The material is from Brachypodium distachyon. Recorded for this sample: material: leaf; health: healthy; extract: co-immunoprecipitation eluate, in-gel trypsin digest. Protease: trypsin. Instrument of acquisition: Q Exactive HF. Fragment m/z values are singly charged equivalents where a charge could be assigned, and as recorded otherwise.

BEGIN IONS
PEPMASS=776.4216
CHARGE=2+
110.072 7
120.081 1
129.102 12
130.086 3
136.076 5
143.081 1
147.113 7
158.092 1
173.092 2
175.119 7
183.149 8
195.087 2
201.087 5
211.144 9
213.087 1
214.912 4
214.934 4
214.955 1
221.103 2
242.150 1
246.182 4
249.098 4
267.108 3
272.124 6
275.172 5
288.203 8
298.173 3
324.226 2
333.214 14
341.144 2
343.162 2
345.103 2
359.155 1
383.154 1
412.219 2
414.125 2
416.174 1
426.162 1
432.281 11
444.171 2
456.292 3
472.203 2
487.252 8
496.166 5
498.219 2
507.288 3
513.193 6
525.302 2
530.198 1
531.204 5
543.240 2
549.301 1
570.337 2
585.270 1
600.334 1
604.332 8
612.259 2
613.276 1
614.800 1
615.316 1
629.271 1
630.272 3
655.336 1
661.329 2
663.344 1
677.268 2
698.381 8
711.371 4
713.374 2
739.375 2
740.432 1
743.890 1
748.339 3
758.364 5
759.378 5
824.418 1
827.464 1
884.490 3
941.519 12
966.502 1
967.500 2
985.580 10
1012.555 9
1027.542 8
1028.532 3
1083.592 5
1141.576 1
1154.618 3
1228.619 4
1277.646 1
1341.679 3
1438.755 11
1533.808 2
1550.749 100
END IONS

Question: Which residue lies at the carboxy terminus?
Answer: Lysine, i.e. K.

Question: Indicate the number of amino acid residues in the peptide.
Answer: Peptide length = 15 residues.

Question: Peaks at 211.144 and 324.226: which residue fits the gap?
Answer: Delta = 113.082; match: leucine or isoleucine (L/I) (residue mass 113.084).

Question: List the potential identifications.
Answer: IPISNPSDKLPDGAK
Reliability: very high, 99%

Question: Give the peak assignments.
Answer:
y(1)-18: 129.102
y(14): 1438.755
b(2): 211.144
y(10): 1027.542
y(5): 487.252
a(2): 183.149
y(1): 147.113
y(3): 275.172
y(12): 1228.619
y(14)-17^2: 711.371
y(1)-17: 130.086
b(5)-18: 507.288
b(5): 525.302
b(3): 324.226
y(6): 600.334
y(11): 1141.576
b(8): 824.418